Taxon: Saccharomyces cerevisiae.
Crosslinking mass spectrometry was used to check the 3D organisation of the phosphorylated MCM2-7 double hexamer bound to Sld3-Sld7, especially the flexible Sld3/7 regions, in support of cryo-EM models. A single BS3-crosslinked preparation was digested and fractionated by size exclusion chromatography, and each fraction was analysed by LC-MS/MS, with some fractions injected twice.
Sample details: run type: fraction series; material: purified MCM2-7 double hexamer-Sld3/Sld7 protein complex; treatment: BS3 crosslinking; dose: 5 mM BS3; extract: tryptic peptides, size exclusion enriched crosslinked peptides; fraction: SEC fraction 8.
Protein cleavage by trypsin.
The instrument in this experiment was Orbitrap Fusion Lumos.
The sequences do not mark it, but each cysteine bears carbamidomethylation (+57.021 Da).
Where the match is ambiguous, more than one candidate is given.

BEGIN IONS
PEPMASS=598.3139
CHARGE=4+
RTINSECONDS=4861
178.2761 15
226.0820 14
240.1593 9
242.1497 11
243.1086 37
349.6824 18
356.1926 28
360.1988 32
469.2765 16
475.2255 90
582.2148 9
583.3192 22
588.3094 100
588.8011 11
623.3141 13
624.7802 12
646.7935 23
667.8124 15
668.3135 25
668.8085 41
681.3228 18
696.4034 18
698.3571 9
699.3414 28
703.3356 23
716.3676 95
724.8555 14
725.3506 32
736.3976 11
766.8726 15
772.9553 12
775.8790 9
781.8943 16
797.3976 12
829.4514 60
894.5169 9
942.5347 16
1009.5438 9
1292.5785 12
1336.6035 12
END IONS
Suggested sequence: NKILT(+79.97)ATVDNANILLQIDNAR, probability 55% / NKILTAT(+79.97)VDNANILLQIDNAR, probability 35%
The fragments leave the site open.
Taxon: Homo sapiens; Neutral mass: 2389.226 Da
Annotation under the best match:
  242.1497 internal LQ
  349.6824 y6-H2O 2+
  360.1988 y3
  475.2255 y4
  588.3094 y5
  668.3135 b12 2+
  698.3571 y6-H2O
  699.3414 y6-NH3
  716.3676 y6
  724.8555 b13 2+
  829.4514 y7
  942.5347 y8